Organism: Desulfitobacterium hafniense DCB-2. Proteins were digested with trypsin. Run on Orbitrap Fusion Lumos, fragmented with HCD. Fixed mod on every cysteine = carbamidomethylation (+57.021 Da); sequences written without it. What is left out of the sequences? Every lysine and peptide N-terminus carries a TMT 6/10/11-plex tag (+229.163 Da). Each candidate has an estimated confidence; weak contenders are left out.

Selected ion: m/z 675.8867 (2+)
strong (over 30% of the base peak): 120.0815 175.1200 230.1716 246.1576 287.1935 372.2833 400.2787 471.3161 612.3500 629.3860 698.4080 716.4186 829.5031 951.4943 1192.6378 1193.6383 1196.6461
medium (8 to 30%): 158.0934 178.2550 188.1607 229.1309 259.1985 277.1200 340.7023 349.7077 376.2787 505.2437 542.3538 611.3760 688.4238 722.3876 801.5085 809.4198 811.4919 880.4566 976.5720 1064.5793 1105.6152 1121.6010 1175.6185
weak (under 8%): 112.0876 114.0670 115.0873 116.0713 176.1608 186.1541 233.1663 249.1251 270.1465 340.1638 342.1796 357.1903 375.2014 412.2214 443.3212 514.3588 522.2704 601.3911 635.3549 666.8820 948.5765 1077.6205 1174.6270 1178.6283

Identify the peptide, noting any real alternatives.
GIAASSLFEAR
Match probability: 99%

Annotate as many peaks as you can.
112.0876  imm(R-NH3)
120.0815  imm(F)
158.0934  y1-NH3
175.1200  y1
229.1309  y2-NH3
230.1716  intact tag
246.1576  y2
249.1251  FE-CO internal
259.1985  a1
277.1200  FE internal
287.1935  b1
357.1903  y3-H2O
372.2833  a2
375.2014  y3
400.2787  b2
443.3212  a3
471.3161  b3
505.2437  y4-NH3
514.3588  a4
522.2704  y4
542.3538  b4
601.3911  a5
611.3760  b5-H2O
629.3860  b5
635.3549  y5
666.8820  precursor-H2O++
688.4238  a6
698.4080  b6-H2O
716.4186  b6
722.3876  y6
801.5085  a7
809.4198  y7
811.4919  b7-H2O
829.5031  b7
880.4566  y8
948.5765  a8
951.4943  y9
976.5720  b8
1064.5793  y10
1077.6205  a9
1105.6152  b9

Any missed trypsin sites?
No missed sites.

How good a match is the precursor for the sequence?
The expected m/z is 675.8826, making the error +6.1 ppm.

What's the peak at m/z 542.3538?
You are looking at b4 at m/z 542.3538, which corresponds to the first 4 residues (GIAA), charge 1+.

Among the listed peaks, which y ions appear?
y1, y2, y3, y4, y5, y6, y7, y8, y9 and y10.